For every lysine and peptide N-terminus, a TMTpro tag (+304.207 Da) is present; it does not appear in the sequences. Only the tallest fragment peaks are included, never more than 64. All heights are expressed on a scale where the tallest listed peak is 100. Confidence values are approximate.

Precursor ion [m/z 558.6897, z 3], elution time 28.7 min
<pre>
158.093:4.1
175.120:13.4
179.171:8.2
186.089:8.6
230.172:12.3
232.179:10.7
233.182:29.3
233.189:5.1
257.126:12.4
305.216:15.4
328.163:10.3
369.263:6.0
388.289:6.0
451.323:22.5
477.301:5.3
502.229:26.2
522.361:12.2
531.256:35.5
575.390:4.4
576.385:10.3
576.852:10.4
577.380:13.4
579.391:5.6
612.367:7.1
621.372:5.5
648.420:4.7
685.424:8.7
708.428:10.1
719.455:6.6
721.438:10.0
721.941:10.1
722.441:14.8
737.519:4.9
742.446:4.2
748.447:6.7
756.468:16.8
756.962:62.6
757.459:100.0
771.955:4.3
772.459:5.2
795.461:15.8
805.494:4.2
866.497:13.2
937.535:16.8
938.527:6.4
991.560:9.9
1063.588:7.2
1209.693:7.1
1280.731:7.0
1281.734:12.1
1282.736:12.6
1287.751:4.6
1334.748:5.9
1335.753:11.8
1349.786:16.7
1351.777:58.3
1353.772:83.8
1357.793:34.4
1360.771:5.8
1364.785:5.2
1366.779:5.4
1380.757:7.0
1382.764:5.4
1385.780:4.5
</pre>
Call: KAASGEAK - high
Precursor mass error: +10.7 ppm
Bonds covered: 6 of 7
Residues whose order the peaks leave open: G5-E6
Annotation: 305.216 = tag ion; 369.263 = b1++; 451.323 = y1; 522.361 = y2; 576.852 = b6++; 612.367 = b7++; 708.428 = y4; 737.519 = b1; 795.461 = y5; 866.497 = y6; 937.535 = y7

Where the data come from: Species sampled: Mus musculus. Sample conditions: run type: fraction series; material: hippocampus; fraction: 9. For digestion, trypsin was used. Spectra were recorded on Orbitrap Exploris 480 using HCD fragmentation.